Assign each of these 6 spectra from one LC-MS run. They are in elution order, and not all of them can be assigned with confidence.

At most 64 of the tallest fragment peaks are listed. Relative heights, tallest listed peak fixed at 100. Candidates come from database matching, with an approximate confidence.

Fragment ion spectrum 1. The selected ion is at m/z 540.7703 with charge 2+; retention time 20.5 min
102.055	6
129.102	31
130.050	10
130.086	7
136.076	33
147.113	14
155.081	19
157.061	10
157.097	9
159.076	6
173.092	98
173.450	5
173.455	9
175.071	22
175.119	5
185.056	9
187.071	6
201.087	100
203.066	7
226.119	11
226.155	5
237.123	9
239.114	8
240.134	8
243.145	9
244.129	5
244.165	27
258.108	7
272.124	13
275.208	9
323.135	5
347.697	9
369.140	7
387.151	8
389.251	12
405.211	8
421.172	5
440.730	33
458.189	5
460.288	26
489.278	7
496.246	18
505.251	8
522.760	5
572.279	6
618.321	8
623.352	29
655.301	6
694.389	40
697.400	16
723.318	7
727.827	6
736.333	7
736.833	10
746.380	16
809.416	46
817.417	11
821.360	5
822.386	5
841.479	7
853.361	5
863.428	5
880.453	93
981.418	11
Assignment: AEADAYANKK
Chance of being right: 0.99
Modified residues: none | Chemical formula: C46H73N13O17 | Bonds covered: 9 of 9
Fragment matches: 102.055 is immonium E, 129.102 is y1-H2O, 130.086 is y1-NH3, 136.076 is immonium Y, 147.113 is y1, 159.076 is int AD-CO, 173.092 is a2, 187.071 is int AD, 201.087 is b2, 243.145 is int NK, 244.129 is a3, 258.108 is int ADA, 272.124 is b3, 275.208 is y2, 347.697 is y6^2, 369.140 is b4-H2O, 387.151 is b4, 389.251 is y3, 405.211 is y7^2, 421.172 is int ADAY, 440.730 is y8^2, 458.189 is b5, 460.288 is y4, 496.246 is y9-H2O^2, 505.251 is y9^2, 623.352 is y5, 694.389 is y6, 809.416 is y7, 863.428 is y8-NH3, 880.453 is y8

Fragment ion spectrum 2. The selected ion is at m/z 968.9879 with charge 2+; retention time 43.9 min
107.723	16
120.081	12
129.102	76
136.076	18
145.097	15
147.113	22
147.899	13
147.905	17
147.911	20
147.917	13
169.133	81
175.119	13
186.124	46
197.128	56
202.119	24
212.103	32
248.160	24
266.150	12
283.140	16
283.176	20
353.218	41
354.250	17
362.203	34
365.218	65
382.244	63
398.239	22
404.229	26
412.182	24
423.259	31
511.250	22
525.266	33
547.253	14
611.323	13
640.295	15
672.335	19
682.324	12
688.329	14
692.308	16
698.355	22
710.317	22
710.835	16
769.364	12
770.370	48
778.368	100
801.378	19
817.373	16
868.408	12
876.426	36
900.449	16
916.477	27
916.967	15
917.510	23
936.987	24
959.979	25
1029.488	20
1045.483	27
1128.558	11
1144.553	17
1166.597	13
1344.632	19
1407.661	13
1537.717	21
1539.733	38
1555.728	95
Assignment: GKPVP[Oxidation]NAEVEVEFYNTK
Chance of being right: 0.35
Fragment matches: 120.081 is immonium F, 129.102 is y1-H2O, 136.076 is immonium Y, 147.113 is y1, 169.133 is int PV-CO, 186.124 is b2, 197.128 is int PV, 248.160 is y2, 266.150 is b3-NH3, 283.176 is b3, 354.250 is a4, 362.203 is y3, 365.218 is b4-NH3, 382.244 is b4, 525.266 is y4, 672.335 is y5, 769.364 is y13-H2O^2, 778.368 is y13^2, 801.378 is y6, 876.426 is y15^2, 900.449 is y7, 959.979 is precursor-H2O^2, 1029.488 is y8, 1128.558 is y9, 1537.717 is y13-H2O, 1555.728 is y13

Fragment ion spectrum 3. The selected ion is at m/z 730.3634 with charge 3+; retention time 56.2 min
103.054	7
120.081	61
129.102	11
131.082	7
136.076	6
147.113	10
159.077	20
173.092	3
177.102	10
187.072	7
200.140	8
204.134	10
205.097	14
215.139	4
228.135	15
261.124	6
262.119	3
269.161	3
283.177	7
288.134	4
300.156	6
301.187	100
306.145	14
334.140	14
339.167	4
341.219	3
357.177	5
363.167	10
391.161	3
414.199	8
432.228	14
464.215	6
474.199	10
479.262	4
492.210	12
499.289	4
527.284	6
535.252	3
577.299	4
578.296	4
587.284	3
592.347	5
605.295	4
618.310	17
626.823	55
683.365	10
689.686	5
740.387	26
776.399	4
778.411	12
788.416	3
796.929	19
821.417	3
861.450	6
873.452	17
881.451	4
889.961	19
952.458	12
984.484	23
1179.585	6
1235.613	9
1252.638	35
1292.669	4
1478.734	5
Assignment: not identified

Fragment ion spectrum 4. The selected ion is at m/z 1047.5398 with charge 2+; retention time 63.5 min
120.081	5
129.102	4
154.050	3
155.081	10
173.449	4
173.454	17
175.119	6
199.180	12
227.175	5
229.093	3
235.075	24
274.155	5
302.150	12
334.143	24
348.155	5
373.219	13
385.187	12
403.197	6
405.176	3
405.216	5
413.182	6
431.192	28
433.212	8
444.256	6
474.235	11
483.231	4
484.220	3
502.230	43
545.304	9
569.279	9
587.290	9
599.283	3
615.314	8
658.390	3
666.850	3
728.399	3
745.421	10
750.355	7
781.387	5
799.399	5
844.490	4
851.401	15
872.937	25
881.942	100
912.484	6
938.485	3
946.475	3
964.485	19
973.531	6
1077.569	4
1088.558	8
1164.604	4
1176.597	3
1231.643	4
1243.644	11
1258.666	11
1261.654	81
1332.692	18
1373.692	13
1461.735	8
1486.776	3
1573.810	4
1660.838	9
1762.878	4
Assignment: SM[Oxidation]VVSSLDGLDEVSITAPTR via the M+1 peak
Chance of being right: 0.90
Modified residues: oxidation on M2 | Chemical formula: C87H149N23O34S | Bonds covered: 16 of 19
Fragment matches: 175.119 is y1, 235.075 is b2, 334.143 is b3, 373.219 is y3, 405.216 is a4, 433.212 is b4, 444.256 is y4, 502.230 is b5-H2O, 545.304 is y5, 658.390 is y6, 728.399 is y7-NH3, 745.421 is y7, 844.490 is y8, 973.531 is y9, 1088.558 is y10, 1258.666 is y12, 1373.692 is y13, 1486.776 is y14, 1573.810 is y15, 1660.838 is y16

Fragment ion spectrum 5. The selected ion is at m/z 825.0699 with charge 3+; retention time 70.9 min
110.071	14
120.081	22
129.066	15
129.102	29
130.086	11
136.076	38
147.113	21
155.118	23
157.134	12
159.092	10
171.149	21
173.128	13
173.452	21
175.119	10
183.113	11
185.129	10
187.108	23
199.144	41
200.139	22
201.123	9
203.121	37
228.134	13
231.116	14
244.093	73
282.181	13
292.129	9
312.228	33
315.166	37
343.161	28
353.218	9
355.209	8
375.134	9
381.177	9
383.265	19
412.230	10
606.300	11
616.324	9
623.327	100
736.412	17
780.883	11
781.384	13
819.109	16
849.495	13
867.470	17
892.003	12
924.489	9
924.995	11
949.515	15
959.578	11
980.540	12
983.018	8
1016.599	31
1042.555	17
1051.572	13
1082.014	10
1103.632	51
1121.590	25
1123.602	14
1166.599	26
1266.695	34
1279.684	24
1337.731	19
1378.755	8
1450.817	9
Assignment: GADVMGSADYQVIDAMLIPNH[Carbamidomethyl]AK
Chance of being right: 0.70
Fragment matches: 110.071 is immonium H, 129.066 is b2, 129.102 is y1-H2O, 130.086 is y1-NH3, 136.076 is immonium Y, 147.113 is y1, 200.139 is y2-H2O, 201.123 is y2-NH3, 244.093 is b3, 315.166 is a4, 343.161 is b4, 412.230 is y3, 606.300 is y5-NH3, 623.327 is y5, 736.412 is y6, 849.495 is y7, 980.540 is y8, 1051.572 is y9, 1166.599 is y10, 1279.684 is y11, 1378.755 is y12

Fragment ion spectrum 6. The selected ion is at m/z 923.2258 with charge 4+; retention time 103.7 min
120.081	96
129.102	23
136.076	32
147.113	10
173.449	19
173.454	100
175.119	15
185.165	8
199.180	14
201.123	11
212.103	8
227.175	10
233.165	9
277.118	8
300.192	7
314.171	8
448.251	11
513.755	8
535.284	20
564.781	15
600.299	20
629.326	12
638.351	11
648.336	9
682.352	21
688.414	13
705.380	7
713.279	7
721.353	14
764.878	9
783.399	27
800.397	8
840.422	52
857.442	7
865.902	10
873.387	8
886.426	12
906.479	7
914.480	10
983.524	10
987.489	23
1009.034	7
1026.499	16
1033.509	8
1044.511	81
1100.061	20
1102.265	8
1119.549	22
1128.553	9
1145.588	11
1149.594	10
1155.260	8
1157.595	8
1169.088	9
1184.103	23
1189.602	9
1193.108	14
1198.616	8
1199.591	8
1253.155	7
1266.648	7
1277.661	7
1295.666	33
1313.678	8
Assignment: DSQKAVDAALEAISEALVSGKDVSFIGFGTFSTATR via the M+1 peak
Chance of being right: 0.99
Modified residues: none | Chemical formula: C162H258N42O56 | Bonds covered: 20 of 35
Fragment matches: 120.081 is immonium F, 175.119 is y1, 201.123 is int IS, 300.192 is int LVS, 314.171 is int ALE, 448.251 is y4, 513.755 is y10-H2O^2, 535.284 is y5, 564.781 is b11^2, 600.299 is b12^2, 629.326 is b6, 682.352 is y6, 764.878 is b15^2, 783.399 is y7, 800.397 is b16^2, 840.422 is y8, 886.426 is b9, 906.479 is b18^2, 987.489 is y9, 1026.499 is y10-H2O, 1044.511 is y10, 1100.061 is b22^2, 1128.553 is b11, 1145.588 is y22^2, 1149.594 is b23^2, 1157.595 is y11, 1184.103 is b24-H2O^2, 1193.108 is b24^2, 1199.591 is b12, 1266.648 is b25^2

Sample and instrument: The study covers Sulfurospirillum multivorans and Sulfurospirillum cavolei NBRC 109482. The sample: material: cells; extract: crude extract, short SDS gel cleanup. The proteins underwent trypsin digestion. Note that the data were acquired on Orbitrap Fusion with HCD fragmentation.